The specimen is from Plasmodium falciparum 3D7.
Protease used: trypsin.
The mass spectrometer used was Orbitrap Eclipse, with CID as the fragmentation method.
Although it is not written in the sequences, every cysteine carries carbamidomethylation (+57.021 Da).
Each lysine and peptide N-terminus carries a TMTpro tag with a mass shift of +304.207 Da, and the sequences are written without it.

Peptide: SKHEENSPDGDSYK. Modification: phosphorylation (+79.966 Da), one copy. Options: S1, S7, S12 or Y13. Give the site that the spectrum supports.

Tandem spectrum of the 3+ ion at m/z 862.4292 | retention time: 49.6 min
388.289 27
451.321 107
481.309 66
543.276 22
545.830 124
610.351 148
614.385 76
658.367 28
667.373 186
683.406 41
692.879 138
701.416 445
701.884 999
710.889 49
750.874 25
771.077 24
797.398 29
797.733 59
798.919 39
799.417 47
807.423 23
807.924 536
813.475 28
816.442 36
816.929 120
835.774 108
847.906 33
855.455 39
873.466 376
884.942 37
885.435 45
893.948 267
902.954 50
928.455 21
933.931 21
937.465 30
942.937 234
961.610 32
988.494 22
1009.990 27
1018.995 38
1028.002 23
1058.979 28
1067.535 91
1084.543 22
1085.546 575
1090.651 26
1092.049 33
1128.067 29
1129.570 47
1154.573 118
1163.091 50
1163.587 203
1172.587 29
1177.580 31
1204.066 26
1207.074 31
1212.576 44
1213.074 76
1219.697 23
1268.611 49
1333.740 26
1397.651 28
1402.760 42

The site that agrees with y3 at 701.416, y5 at 873.466 and y7 at 1085.546 is S7 and not S12. S7, not S1, is consistent with b4 2+ at 545.830, b5 2+ at 610.351 and b6 2+ at 667.373. Evidence: y3 at 701.416, y5 at 873.466 and y7 at 1085.546. Fits S7. Does not fit Y13. Modified at S7: SKHEENS(+79.97)PDGDSYK.

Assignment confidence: 99%
Labelled peaks: 451.321 -> y1 | 481.309 -> b3 2+ | 543.276 -> y7 2+ | 545.830 -> b4 2+ | 610.351 -> b5 2+ | 614.385 -> y2 | 658.367 -> b6-H2O 2+ | 667.373 -> b6 2+ | 683.406 -> y3-H2O | 701.416 -> y3 | 701.884 -> b7-H3PO4 2+ | 750.874 -> b7 2+ | 799.417 -> y4-NH3 | 807.924 -> b9-H3PO4 2+ | 816.442 -> y4 | 847.906 -> b9-H2O 2+ | 855.455 -> y5-H2O | 873.466 -> y5 | 893.948 -> b11-H3PO4 2+ | 933.931 -> b11-H2O 2+ | 937.465 -> b12-H3PO4 2+ | 942.937 -> b11 2+ | 961.610 -> b3 | 988.494 -> y6 | 1018.995 -> b13-H3PO4 2+ | 1058.979 -> b13-H2O 2+ | 1067.535 -> y7-H2O | 1085.546 -> y7 | 1090.651 -> b4 | 1154.573 -> y8-H3PO4 | 1219.697 -> b5 | 1268.611 -> y9-H3PO4 | 1333.740 -> b6 | 1397.651 -> y10-H3PO4 | 1402.760 -> b7-H3PO4